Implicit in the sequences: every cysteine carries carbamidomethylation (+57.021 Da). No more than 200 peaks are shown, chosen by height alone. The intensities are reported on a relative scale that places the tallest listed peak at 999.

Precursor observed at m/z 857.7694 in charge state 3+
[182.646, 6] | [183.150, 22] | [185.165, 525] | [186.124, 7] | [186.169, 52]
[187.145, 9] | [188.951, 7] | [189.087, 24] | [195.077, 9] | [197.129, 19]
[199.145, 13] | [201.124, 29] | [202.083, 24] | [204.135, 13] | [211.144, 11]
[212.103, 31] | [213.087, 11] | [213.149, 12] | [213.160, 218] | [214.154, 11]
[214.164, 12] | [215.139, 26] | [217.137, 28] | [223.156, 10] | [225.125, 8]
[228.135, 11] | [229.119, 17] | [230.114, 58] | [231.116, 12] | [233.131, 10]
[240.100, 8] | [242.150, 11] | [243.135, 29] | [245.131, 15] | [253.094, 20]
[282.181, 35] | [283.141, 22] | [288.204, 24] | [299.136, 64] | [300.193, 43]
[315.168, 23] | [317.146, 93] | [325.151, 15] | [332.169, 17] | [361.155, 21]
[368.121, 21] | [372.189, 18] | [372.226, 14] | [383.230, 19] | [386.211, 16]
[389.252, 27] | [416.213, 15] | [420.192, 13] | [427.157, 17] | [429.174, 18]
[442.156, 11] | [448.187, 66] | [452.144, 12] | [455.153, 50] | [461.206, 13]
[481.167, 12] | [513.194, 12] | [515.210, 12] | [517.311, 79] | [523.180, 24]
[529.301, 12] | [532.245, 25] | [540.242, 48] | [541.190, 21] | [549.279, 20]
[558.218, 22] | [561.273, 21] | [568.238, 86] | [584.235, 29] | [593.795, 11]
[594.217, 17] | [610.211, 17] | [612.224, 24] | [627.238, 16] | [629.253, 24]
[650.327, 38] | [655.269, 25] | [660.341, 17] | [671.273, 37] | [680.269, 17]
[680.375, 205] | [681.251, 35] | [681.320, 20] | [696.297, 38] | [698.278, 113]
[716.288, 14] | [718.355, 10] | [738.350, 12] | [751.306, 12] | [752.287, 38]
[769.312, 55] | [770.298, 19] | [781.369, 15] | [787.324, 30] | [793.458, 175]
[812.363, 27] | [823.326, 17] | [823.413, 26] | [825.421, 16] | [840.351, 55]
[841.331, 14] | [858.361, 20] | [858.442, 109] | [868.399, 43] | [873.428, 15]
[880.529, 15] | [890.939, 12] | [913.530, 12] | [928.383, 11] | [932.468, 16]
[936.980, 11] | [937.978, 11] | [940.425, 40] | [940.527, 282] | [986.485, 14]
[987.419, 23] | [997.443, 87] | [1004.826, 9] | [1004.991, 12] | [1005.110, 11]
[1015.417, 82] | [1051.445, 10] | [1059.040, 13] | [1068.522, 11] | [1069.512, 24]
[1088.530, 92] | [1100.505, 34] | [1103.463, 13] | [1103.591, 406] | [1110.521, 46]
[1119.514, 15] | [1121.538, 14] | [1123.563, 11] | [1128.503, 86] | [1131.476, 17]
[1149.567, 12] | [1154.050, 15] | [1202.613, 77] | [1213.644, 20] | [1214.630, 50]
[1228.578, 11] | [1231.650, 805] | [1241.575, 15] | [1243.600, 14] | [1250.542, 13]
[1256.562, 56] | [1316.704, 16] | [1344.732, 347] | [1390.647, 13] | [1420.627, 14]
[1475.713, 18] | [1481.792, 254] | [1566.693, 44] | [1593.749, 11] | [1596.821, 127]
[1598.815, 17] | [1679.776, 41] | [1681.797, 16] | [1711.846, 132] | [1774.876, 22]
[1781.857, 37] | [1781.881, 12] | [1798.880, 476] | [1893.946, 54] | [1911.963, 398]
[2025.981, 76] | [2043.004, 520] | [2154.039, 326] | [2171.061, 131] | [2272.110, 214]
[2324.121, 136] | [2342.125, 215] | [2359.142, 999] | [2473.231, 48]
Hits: {"VISTQMLSDDHIQYFIYQTLR": 0.99}
PTMs: none; Monoisotopic mass: 2570.2839 Da; Matched intensity: 72%; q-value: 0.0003; Source protein: Mitogen-activated protein kinase FUS3 (FUS3, P16892); Location: 103-123; Neutral mass: 2570.286 Da; Residues the ladder does not order: V1-I2, L20-R21
Peak annotations: 185.165 is a2; 186.124 is y3-H2O++; 186.169 is a2 isotope; 187.145 is internal TL-CO; 189.087 is internal ST; 197.129 is internal TL-H2O; 201.124 is internal IS; 212.103 is internal TQ-H2O; 213.160 is b2; 214.154 is internal IQ-CO; 214.164 is b2 isotope; 215.139 is internal TL; 217.137 is internal ML-CO; 230.114 is internal TQ; 231.116 is internal TQ isotope; 242.150 is internal IQ; 245.131 is internal ML; 253.094 is internal DH; 282.181 is b3-H2O; 288.204 is y2; 299.136 is internal STQ-H2O; 300.193 is b3; 317.146 is internal STQ; 361.155 is internal TQM; 368.121 is internal DDH; 372.226 is y3-NH3; 383.230 is b4-H2O; 389.252 is y3; 448.187 is internal STQM; 455.153 is internal SDDH; 517.311 is y4; 529.301 is b5; 660.341 is b6; 680.375 is y5; 793.458 is y6; 890.939 is y14-H2O++; 940.527 is y7; 1103.591 is y8; 1213.644 is y9-H2O; 1214.630 is y9-NH3; 1231.650 is y9; 1344.732 is y10; 1481.792 is y11; 1596.821 is y12; 1711.846 is y13; 1781.857 is y14-NH3; 1798.880 is y14; 1893.946 is y15-H2O; 1911.963 is y15; 2025.981 is y16-NH3; 2043.004 is y16; 2154.039 is y17-NH3; 2171.061 is y17; 2272.110 is y18; 2342.125 is y19-NH3; 2359.142 is y19

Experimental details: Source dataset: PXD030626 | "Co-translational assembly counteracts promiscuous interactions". Taxonomy: Saccharomyces cerevisiae. The study asks whether structural motifs in yeast nucleoporins drive co-translational assembly of nuclear pore subcomplexes. Quantitative mass spectrometry of StrepII-tagged Nsp1 pull-downs compared complex composition between Nup57 wild-type and Nup57 mutant strains (alpha-beta domain deletion and CCS1 chimeras with Nup82). Conditions of this sample: material: affinity pull-down eluate. enzyme=trypsin. Spectra were acquired on Orbitrap Fusion Lumos. Charge deconvolution was applied to those fragments whose charge was readable.